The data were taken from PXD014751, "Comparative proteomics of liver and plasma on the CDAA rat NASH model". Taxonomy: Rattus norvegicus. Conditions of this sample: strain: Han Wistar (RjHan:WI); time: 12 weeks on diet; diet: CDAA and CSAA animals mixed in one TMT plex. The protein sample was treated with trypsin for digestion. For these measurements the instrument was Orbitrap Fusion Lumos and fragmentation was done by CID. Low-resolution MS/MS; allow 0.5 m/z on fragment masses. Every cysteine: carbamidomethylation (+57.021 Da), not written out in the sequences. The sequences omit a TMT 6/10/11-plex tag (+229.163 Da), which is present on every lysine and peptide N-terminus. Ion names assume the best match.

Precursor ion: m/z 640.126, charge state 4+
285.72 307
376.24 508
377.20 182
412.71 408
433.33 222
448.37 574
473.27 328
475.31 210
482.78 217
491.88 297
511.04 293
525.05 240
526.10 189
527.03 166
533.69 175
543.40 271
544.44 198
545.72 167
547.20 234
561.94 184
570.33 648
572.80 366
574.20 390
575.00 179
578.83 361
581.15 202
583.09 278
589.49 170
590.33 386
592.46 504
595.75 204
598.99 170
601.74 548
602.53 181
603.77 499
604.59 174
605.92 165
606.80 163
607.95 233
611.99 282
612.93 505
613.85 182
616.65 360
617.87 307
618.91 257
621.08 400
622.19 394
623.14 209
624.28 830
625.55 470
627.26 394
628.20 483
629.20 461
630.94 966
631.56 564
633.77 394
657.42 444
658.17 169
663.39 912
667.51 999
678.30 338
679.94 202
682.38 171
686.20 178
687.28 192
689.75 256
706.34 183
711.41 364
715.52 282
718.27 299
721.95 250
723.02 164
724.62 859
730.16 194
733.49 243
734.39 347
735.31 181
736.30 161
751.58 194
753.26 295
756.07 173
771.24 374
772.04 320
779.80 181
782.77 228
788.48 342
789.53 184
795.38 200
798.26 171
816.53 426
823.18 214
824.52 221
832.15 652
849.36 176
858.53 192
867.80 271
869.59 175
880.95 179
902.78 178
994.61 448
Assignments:
y1 +K 376.24
y2 +P 473.27
y3 +P 570.33
y10^2 667.51
y11^2 +N 724.62
y12^2 +Q 788.48
y13^2 +S 832.15
y14^2 +A 867.80
y14^3 578.83
y15^3 +L 616.65
b3 +VTI 543.40
b5 +PA 711.41
b6 +L 824.52
b10^2 612.93
b17^2 994.61
y1 iso1 377.20
Candidate: VTIPALASQNPAIHPFTPPK, 99%
Elemental formula: C114[13C]8H195N27[15N]2O30 | Calculated monoisotopic mass: 2556.4834 Da | Bonds covered: 10 of 19 | Observed mass: 2556.475 Da | Order not fixed by the main ion series: V1-I3, P4-A5, P11-T17